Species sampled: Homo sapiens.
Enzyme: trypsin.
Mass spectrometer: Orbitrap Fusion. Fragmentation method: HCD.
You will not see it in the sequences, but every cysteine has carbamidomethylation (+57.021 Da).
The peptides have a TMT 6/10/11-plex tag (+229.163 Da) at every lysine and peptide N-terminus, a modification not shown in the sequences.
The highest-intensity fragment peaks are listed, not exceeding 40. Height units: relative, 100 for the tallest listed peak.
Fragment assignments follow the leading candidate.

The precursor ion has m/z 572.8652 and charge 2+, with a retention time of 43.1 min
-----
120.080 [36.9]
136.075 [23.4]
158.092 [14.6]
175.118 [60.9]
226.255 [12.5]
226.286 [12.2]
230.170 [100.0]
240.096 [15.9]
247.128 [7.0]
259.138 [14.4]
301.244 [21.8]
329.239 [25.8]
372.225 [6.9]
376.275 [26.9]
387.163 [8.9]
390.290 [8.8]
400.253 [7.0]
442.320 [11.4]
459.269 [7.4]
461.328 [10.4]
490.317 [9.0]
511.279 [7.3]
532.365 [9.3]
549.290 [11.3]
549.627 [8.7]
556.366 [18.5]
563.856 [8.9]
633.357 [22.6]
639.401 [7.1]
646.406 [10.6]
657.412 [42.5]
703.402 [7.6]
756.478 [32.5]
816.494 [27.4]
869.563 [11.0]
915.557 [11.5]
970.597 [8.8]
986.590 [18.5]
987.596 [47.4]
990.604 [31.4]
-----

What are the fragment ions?
230.170: intact tag, 175.118: y1, 657.412: b4, 756.478: b5, 816.494: y7, 329.239: b1, 301.244: a1, 556.366: b3, 158.092: y1-NH3, 259.138: y2-NH3, 442.320: b2, 869.563: b6, 563.856: precursor-H2O 2+, 970.597: b7, 703.402: y6, 639.401: b4-H2O, 372.225: y3-NH3

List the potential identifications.
VLNTVLTR, secure, 99%

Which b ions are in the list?
b1, b2, b3, b4, b5, b6 and b7.

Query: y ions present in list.
y1, y6 and y7.

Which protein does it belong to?
3'-5' exoribonuclease HELZ2 (HELZ2, Q9BYK8), residues 1144 to 1151.

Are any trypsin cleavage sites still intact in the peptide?
There are none.